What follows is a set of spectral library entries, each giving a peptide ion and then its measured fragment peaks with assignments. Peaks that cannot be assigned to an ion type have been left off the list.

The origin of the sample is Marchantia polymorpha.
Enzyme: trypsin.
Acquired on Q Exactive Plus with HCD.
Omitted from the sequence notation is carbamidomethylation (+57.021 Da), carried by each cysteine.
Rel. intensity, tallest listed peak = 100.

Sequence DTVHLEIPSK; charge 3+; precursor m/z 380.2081
102.06 8 <immonium E> | 110.07 33 <immonium H> | 129.10 25 <y1-H2O> | 130.09 16 <y1-NH3> | 147.11 36 <y1>
157.10 7 <y3-H2O^2> | 166.10 26 <y3^2> | 185.09 10 <internal PS> | 189.09 38 <a2> | 209.14 7 <internal VH-CO>
216.13 8 <y2-H2O> | 217.08 11 <b2> | 223.15 5 <internal HL-CO> | 234.14 37 <y2> | 237.14 25 <internal VH>
251.15 9 <internal HL> | 313.19 8 <y3-H2O> | 331.20 100 <y3> | 350.22 7 <internal VHL> | 412.24 55 <y7^2>
435.20 6 <b4-H2O> | 444.28 13 <y4> | 453.21 10 <b4> | 461.77 21 <y8^2> | 479.26 7 <internal VHLE>
493.28 10 <internal HLEI> | 566.29 8 <b5> | 573.32 8 <y5> | 677.32 8 <b6-H2O> | 686.41 21 <y6>
695.33 15 <b6>
Posterior probability: 99%

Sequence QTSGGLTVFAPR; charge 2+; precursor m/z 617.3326
101.07 6 <a1> | 173.13 2 <internal TV-CO> | 175.12 7 <y1> | 201.12 2 <internal TV> | 202.08 3 <internal SGG>
202.12 13 <a2> | 212.10 21 <b2-H2O> | 213.09 7 <b2-NH3> | 215.14 3 <internal LT> | 230.11 18 <b2>
255.14 11 <y2-NH3> | 272.17 19 <y2> | 299.13 3 <b3-H2O> | 300.12 2 <b3-NH3> | 315.16 2 <internal SGGL>
326.18 3 <y3-NH3> | 343.21 22 <y3> | 357.14 9 <b4-NH3> | 413.18 4 <b5-H2O> | 414.16 28 <b5-NH3>
490.28 41 <y4> | 526.26 3 <b6-H2O> | 527.25 5 <b6-NH3> | 589.34 28 <y5> | 608.33 100 <parent-H2O^2>
628.29 4 <b7-NH3> | 690.39 61 <y6> | 803.48 13 <y7> | 860.50 17 <y8> | 917.52 26 <y9>
944.48 2 <b10-H2O> | 1004.55 69 <y10> | 1087.58 2 <y11-H2O> | 1105.59 9 <y11>
Posterior probability: 99%

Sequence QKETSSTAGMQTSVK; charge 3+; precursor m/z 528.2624
101.07 12 <a1> | 104.05 15 <immonium M> | 129.10 23 <y1-H2O> | 130.09 13 <y1-NH3> | 145.10 10 <internal TA-CO>
147.11 24 <y1> | 155.08 6 <internal TA-H2O> | 161.07 9 <internal GM-CO> | 173.09 6 <internal TA> | 189.07 5 <internal GM>
212.10 5 <internal QT-H2O> | 230.11 5 <internal QT> | 240.13 10 <b2-NH3> | 246.18 6 <y2> | 260.11 7 <internal MQ>
333.21 13 <y3> | 347.18 7 <y6^2> | 372.68 8 <b7-H2O^2> | 434.26 23 <y4> | 545.30 11 <y5-NH3>
557.25 6 <b5-NH3> | 562.32 31 <y5> | 693.36 21 <y6> | 744.35 8 <b7-H2O> | 750.38 100 <y7>
821.42 37 <y8>
Posterior probability: 99%

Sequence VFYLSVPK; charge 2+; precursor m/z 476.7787
101.11 2 <immonium K> | 120.08 100 <immonium F> | 129.10 8 <y1-H2O> | 130.09 2 <y1-NH3> | 136.08 21 <immonium Y>
147.11 8 <y1> | 201.12 4 <internal LS> | 219.15 86 <a2> | 226.15 10 <y2-H2O> | 244.16 91 <y2>
247.14 27 <b2> | 249.16 7 <internal YL-CO> | 277.15 10 <internal YL> | 283.14 7 <internal FY-CO> | 311.14 7 <internal FY>
343.23 7 <y3> | 346.18 16 <internal YLS-H2O> | 364.19 11 <internal YLS> | 410.20 3 <b3> | 424.22 3 <internal FYL>
430.26 14 <y4> | 463.25 2 <internal YLSV> | 511.25 2 <internal FYLS> | 543.35 17 <y5> | 592.31 3 <b5-H2O>
689.39 43 <y6-NH3> | 706.41 57 <y6> | 853.48 18 <y7>
Posterior probability: 99%

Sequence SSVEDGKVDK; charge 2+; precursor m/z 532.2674
101.11 8 <immonium K> | 102.06 13 <immonium E> | 129.10 100 <y1-H2O> | 130.09 16 <y1-NH3> | 147.08 31 <a2>
147.11 38 <y1> | 157.06 6 <b2-H2O> | 159.11 17 <internal SV-CO> | 175.07 46 <b2> | 186.12 5 <internal GK>
187.11 10 <internal SV> | 201.12 14 <internal VE-CO> | 228.17 6 <internal KV> | 229.12 11 <internal VE> | 256.13 44 <b3-H2O>
262.14 15 <y2> | 274.14 9 <b3> | 344.15 5 <internal VED> | 361.21 11 <y3> | 386.70 8 <y7-H2O^2>
395.70 4 <y7^2> | 400.22 8 <internal DGKV> | 430.19 5 <internal EDGK> | 445.23 53 <y8^2> | 488.75 25 <y9^2>
523.26 16 <parent-H2O^2> | 523.77 18 <parent-H2O^2 M+1> | 546.32 29 <y5> | 643.34 4 <y6-H2O> | 661.35 45 <y6>
772.38 22 <y7-H2O> | 790.39 87 <y7> | 889.46 39 <y8>
Posterior probability: 99%

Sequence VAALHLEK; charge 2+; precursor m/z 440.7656
102.06 19 <immonium E> | 110.07 36 <immonium H> | 129.10 66 <y1-H2O> | 130.09 51 <y1-NH3> | 143.12 98 <a2>
147.11 38 <y1> | 171.11 84 <b2> | 242.15 23 <b3> | 322.19 29 <internal ALH> | 355.71 26 <y6^2>
389.24 12 <y3> | 391.23 43 <y7^2> | 393.22 16 <internal AALH> | 435.27 14 <internal ALHL> | 526.30 49 <y4>
639.38 26 <y5> | 710.42 100 <y6> | 781.46 85 <y7>
Posterior probability: 99%